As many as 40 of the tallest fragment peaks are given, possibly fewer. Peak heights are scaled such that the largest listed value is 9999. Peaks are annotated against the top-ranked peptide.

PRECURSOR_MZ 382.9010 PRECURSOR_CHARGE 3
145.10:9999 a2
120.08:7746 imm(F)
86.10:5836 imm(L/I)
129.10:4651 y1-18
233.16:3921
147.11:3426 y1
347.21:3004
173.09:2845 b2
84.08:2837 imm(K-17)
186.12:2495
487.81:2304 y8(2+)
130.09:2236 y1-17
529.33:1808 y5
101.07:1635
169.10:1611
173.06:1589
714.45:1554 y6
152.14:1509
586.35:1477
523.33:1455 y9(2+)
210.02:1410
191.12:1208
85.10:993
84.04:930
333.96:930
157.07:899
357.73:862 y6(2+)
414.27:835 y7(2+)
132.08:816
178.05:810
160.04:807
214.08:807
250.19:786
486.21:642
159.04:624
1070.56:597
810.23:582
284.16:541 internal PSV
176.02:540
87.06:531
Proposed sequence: TAFIK[Carbamidomethyl]PSVVK
ID confidence: 0.70

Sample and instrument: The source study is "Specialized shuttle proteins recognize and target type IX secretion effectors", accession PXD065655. The analysed material came from Flavobacterium johnsoniae. Sample conditions: strain: CJ1827 (streptomycin-resistant derivative of ATCC 17061); material: cell lysate; medium: Casitone Yeast Extract (CYE); extract: anti-GFP co-immunoprecipitation after DSSO cross-linking. The sample was digested using trypsin. Data were collected on Q Exactive Plus. Fragments with a clear isotope pattern were recalculated as singly charged ions.